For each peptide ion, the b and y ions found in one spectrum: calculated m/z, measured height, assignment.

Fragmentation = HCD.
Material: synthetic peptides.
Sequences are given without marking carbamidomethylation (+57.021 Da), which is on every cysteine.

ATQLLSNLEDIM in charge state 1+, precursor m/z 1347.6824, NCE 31
301.151:69 (b3)
414.235:100 (b4)
527.319:38 (b5)
614.351:16 (b6)
728.394:15 (b7)
841.478:41 (b8)
1085.547:13 (b10)

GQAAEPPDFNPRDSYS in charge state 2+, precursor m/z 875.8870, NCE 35
186.087:62 (b2)
257.124:57 (b3)
328.162:9 (b4)
457.204:8 (b5)
599.262:15 (y10++)
627.273:2 (y5)
647.789:51 (y11++)
724.326:38 (y6)
838.369:14 (y7)
985.437:65 (y8)
1027.448:1 (b10)
1100.464:28 (y9)
1197.517:46 (y10)
1294.570:100 (y11)
1423.612:5 (y12)
1494.650:3 (y13)
1565.687:3 (y14)

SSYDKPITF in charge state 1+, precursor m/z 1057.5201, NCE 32
166.086:4 (y1)
175.071:44 (b2)
267.134:39 (y2)
338.135:14 (b3)
453.162:100 (b4)
477.271:61 (y4)
581.257:27 (b5)
605.366:27 (y5)
678.309:38 (b6)
720.393:8 (y6)
791.393:33 (b7)
883.456:5 (y7)
892.441:19 (b8)

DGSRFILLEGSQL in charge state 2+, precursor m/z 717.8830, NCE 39
132.102:20 (y1)
173.056:1 (b2)
260.088:2 (b3)
260.160:15 (y2)
338.674:4 (b6++)
347.193:2 (y3)
395.216:5 (b7++)
404.214:3 (y4)
416.189:26 (b4)
451.758:2 (b8++)
563.257:22 (b5)
676.341:53 (b6)
789.425:100 (b7)
902.509:59 (b8)
1031.552:37 (b9)
1088.573:20 (b10)
1175.605:7 (b11)